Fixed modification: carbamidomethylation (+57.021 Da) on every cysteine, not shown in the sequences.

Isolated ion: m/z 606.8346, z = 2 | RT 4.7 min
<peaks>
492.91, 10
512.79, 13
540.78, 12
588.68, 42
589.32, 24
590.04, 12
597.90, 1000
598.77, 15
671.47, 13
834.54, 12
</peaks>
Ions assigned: [(597.90, "prec-H2O++")]
Possible peptides: {"GGTYYPVTVKK": "tentative, 60%", "something unlisted": "tentative, 40%"}

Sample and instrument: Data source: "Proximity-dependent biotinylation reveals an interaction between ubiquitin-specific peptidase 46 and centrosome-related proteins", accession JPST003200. The sample was prepared from Mus musculus. Protein digestion was performed with trypsin. Fragments were measured at unit resolution, so match them within 0.5 m/z.